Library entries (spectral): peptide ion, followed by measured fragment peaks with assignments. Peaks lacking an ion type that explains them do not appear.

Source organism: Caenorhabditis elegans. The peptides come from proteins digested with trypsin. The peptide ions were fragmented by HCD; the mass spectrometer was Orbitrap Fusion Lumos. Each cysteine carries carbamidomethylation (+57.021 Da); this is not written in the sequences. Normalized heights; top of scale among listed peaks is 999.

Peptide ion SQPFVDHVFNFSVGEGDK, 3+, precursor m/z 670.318
120.081 127 imm F
147.113 125 y1+
199.072 171 b2-NH3+
216.099 612 b2+
217.135 142 int. PF-CO
245.129 254 int. PF
319.163 179 y3+
459.226 175 int. PFVD
505.229 451 y5+
596.286 349 int. PFVDH
604.296 218 y6+
691.328 257 y7+
695.354 293 int. PFVDHV
838.397 181 y8+
848.903 135 y15++
849.403 217 y15++ iso1
897.431 699 y16++
897.934 999 y16++ iso1
952.443 299 y9+
1099.510 566 y10+
1198.574 247 y11+
Assignment confidence: 0.99

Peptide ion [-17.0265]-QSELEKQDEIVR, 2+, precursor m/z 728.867
175.120 360 y1+
328.117 237 b3+
441.202 260 b4+
444.255 360 y7++
499.770 196 y8-H2O++
516.318 199 y4+
565.323 186 y9++
631.349 276 y5+
720.354 205 precursor-NH3++
759.407 999 y6+
887.497 623 y7+
998.532 221 y8-H2O+
1016.537 397 y8+
Assignment confidence: 0.99

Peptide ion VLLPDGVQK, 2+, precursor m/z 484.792
129.102 65 y1-H2O+
130.086 42 y1-NH3+
147.113 87 y1+
185.165 528 a2+
213.160 658 b2+
257.162 52 y2-H2O+
258.146 95 y2-NH3+
270.108 34 int. PDG
275.173 86 y2+
322.175 171 y6++
326.245 29 b3+
369.178 74 int. PDGV
378.719 54 y7++
431.263 175 y4+
497.239 63 int. PDGVQ
546.291 88 y5+
625.332 53 y6-H2O+
643.343 999 y6+
738.414 33 y7-H2O+
756.427 462 y7+
869.510 49 y8+
Assignment confidence: 0.99